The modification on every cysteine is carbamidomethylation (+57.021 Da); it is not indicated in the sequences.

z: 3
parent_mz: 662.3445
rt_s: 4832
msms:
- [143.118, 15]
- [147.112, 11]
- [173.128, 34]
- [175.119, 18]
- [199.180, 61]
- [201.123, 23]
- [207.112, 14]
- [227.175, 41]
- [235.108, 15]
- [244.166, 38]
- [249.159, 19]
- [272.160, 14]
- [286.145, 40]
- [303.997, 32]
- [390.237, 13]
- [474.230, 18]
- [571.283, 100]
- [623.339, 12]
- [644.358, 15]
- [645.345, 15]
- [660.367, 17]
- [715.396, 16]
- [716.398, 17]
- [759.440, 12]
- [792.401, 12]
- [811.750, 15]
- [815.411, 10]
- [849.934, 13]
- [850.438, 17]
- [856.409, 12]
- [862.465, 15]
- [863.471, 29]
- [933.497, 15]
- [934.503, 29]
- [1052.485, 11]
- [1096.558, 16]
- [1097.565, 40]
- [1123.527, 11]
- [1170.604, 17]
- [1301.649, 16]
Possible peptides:
* GIDPPHILTPEMIPPSDR (confidence 90%)
Modifications: none | Elemental formula: C88H141N23O27S | Calculated mass: 1984.0088 Da | Mass error: +1.4 ppm | Backbone bonds with an ion: 6 of 17 | Protein's organism: Bos taurus | Observed mass: 1984.012 Da
Peak assignments: y1 = 175.12, y4 = 474.23, y5 = 571.28, y7 = 815.41, y15^2 = 850.44, b3 = 286.15, b11 = 1170.60, b12 = 1301.65, a2 = 143.12
Probably co-isolated: LLYAFAEATVPK, charge 2, m/z 661.87; its peaks: y1 = 147.11, b2 = 227.18, y2 = 244.17, b3 = 390.24, y6 = 644.36, y7 = 715.40, y8 = 862.47, y9 = 933.50, y10 = 1096.56

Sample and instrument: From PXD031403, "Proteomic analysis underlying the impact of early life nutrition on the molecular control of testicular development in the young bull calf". Sample organism: Bos taurus. Conditions of this sample: material: testes parenchyma. Digestion protease: trypsin. Mass spectrometer: Q Exactive. Fragmentation method: HCD.